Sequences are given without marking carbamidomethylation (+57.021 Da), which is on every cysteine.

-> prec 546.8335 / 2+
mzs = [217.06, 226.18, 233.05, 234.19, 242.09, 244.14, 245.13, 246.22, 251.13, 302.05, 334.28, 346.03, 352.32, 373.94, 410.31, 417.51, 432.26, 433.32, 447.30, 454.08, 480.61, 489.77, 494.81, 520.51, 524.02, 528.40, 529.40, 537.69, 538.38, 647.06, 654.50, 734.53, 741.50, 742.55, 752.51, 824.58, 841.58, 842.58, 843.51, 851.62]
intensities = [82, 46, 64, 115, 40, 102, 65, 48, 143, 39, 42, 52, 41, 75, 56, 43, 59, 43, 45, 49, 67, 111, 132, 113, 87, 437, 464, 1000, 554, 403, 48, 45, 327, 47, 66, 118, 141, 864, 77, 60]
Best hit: NK(+8)TSTVIVSK(+8)
Chance of being right: 0.99
Modifications: a heavy SILAC label on K2 and a heavy SILAC label on K10; Theoretical neutral mass: 1091.6521 Da; Matched intensity: 49%; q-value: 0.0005; Protein match: Xanthine phosphoribosyltransferase (xpt, A6QE68); Position in protein: 102-111; Taxon: Staphylococcus aureus; Order taken from the database: T5-I7, S9-K10
Labelled peaks: 234.19 b2-NH3, 242.09 y2, 251.13 b2, 334.28 b3-H2O, 352.32 b3, 489.77 y9²⁺, 537.69 precursor-H2O²⁺, 654.50 y6, 734.53 b7-H2O, 741.50 y7, 742.55 y7 M+1, 752.51 b7, 824.58 y8-H2O, 842.58 y8, 843.51 y8 M+1, 851.62 b8

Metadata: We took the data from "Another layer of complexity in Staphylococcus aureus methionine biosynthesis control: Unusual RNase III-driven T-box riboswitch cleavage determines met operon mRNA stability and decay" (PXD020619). Sampled organism(s): Staphylococcus aureus subsp. aureus str. Newman. Protein digestion was performed with trypsin. Fragment masses are of low resolution, good to about 0.5 m/z.